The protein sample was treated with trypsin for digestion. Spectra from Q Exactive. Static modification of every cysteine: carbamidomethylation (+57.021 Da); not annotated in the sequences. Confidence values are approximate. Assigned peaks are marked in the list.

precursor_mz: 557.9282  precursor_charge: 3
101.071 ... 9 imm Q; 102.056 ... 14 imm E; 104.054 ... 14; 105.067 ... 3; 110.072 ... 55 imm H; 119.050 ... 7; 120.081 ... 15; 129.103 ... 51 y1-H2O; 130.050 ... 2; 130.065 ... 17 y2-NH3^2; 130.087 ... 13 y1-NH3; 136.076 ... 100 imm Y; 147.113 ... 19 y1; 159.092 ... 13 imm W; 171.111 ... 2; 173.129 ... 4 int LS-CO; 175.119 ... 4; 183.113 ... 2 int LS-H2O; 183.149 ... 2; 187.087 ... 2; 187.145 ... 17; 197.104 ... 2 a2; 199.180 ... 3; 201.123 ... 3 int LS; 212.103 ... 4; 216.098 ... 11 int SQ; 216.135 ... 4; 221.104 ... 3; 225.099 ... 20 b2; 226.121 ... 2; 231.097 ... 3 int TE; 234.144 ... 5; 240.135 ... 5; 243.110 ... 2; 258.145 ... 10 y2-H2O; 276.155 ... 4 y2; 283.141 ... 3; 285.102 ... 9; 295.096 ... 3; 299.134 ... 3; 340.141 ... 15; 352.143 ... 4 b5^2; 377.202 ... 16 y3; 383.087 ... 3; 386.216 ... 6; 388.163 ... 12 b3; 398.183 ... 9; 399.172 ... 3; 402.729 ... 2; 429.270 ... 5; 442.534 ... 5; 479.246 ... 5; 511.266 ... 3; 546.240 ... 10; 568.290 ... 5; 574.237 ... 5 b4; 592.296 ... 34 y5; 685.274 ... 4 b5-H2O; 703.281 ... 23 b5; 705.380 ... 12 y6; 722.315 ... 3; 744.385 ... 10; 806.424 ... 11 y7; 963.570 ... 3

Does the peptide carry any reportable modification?
No, nothing to report.

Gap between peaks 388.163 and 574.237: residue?
The match is tryptophan (W): gap 186.074, residue mass 186.079.

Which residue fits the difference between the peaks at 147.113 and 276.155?
The spacing of 129.042 matches glutamate (E), whose residue mass is 129.043.

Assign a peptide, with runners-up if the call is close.
HSYWEYTLSQTEK
Confidence: high